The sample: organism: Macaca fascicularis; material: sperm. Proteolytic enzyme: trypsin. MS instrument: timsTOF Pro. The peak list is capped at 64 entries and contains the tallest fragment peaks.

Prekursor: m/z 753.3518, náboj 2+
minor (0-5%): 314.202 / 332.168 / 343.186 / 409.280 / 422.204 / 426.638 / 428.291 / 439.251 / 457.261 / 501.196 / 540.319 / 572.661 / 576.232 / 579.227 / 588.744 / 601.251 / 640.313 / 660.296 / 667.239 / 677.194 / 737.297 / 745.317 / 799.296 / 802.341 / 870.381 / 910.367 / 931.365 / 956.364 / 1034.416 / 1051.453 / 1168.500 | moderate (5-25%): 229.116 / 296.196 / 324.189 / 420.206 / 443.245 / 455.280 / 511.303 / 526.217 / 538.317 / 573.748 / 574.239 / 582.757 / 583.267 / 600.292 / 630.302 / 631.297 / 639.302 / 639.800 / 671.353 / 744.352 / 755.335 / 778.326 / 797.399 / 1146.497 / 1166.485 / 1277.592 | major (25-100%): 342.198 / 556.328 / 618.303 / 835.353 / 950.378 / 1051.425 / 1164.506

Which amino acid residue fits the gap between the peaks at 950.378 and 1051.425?
gap=101.047; residue=threonine (T); residue mass=101.048

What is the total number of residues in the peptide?
Residue count: 14.

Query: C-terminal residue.
Lysine, i.e. K.

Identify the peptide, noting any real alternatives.
EVILTN(+0.98)GC(+57.02)PTGESK
Confidence: firm

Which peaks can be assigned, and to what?
b2 229.116
a3 314.202
b3-H2O 324.189
b3 342.198
y4 420.206
int ILTN(+0.98) 443.245
b4 455.280
y10 2+ 526.217
b5-H2O 538.317
b5 556.328
y11-H2O 2+ 573.748
y11-NH3 2+ 574.239
y11 2+ 582.757
y6-H2O 600.292
y6 618.303
y12 2+ 639.302
b6 671.353
prec-H2O 2+ 744.352
y7 778.326
y8 835.353
y9 950.378
y10 1051.425
y11-H2O 1146.497
y11 1164.506
y12 1277.592

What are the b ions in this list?
b2, b3, b4, b5 and b6.

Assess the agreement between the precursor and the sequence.
Compared with the calculated m/z (753.3612), the error amounts to -12.5 ppm.

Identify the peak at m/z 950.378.
The peak at m/z 950.378 is y9: the last 9 residues (NGCPTGESK), charge 1+.

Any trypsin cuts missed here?
Zero missed sites.